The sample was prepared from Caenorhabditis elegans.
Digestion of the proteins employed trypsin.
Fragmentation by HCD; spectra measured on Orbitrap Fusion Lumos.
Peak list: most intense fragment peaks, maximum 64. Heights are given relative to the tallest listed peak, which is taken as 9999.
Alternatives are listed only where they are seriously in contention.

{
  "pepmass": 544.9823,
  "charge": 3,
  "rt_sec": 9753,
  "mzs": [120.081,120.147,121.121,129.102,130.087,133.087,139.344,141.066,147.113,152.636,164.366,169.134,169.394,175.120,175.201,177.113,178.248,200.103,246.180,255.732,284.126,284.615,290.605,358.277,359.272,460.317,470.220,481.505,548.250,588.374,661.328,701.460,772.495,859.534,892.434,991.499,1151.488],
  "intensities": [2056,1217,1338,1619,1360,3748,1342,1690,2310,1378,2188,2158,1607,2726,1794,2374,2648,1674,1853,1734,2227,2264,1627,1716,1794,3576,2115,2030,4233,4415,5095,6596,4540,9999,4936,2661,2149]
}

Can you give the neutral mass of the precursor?
Applying (m/z − 1.00728) × 3 yields 1631.925 Da.

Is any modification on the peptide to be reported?
No, none to report.

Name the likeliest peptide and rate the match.
GGAQYALLSALQTLVK
Confidence: 99%

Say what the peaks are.
y8 (859.534), y6 (701.460), b7 (661.328), y7 (772.495), y5 (588.374), b6 (548.250), y4 (460.317), y1 (147.113), y2 (246.180), y3 (359.272), int AQ (200.103), y1-H2O (129.102), y1-NH3 (130.087)

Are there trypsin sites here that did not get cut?
There are none.